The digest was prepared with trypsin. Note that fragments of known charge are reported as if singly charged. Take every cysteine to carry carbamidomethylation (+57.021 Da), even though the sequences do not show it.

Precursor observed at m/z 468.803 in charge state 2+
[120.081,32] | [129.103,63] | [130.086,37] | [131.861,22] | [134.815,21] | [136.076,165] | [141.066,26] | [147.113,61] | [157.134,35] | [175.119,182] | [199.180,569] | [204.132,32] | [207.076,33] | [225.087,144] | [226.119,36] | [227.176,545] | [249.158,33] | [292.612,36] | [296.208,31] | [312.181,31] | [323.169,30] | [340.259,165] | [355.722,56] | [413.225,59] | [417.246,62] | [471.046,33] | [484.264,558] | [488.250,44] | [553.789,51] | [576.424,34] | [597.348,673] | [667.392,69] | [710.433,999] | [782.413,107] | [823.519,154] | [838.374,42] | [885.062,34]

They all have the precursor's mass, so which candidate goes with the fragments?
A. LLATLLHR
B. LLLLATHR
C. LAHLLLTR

It is B, LLLLATHR. Compare the matched b and y ions: 6 for A, 10 for B and 2 for C.

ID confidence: near certain
Assignments: y1 = 175.119, a2 = 199.180, b2 = 227.176, y2 = 312.181, b3 = 340.259, y6(2+) = 355.722, y3 = 413.225, y4 = 484.264, y5 = 597.348, y6 = 710.433, y7 = 823.519